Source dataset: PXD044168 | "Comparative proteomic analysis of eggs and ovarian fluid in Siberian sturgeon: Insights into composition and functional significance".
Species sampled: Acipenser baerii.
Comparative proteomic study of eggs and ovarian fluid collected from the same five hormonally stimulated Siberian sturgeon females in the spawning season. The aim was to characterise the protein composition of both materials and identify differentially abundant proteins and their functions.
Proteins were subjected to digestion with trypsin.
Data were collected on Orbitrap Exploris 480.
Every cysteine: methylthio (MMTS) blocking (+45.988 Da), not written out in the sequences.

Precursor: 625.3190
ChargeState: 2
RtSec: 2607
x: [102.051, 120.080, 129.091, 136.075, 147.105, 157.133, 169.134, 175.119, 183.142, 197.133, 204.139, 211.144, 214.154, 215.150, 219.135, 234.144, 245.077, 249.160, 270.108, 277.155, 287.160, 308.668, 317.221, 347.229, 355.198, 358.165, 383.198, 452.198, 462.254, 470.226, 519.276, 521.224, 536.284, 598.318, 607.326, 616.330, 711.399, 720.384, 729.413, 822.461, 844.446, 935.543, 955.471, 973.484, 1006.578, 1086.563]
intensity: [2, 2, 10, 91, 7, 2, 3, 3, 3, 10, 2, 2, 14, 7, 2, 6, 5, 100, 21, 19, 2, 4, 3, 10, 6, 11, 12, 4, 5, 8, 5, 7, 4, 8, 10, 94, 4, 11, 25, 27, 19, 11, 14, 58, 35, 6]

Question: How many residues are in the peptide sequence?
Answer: Its length is 11 residues.

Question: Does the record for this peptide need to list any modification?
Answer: No, nothing to report.

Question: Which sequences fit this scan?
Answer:
- YIEDLPGDLSK (prob. 99%)

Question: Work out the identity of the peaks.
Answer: 249.160 is a2, 616.330 is y6, 136.075 is immonium Y, 973.484 is y9, 729.413 is y7, 270.108 is int PGD, 844.446 is y8, 277.155 is b2, 955.471 is y9-H2O, 347.229 is y3, 598.318 is y6-H2O, 470.226 is int PGDLS, 521.224 is b4, 234.144 is y2, 1086.563 is y10, 519.276 is y5, 245.077 is int ED, 462.254 is y4, 308.668 is y6++, 711.399 is y7-H2O, 211.144 is int LP

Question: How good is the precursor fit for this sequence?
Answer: The m/z should be 625.3192 in theory, so the error is -0.3 ppm.

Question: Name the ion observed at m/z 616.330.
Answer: That peak, m/z 616.330, is y6: the last 6 residues (PGDLSK), charge 1+.

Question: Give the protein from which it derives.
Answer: Glutathione S-transferase (AOXY_G325, A0AAD8GK45, Acipenser oxyrinchus), residues 143 to 153.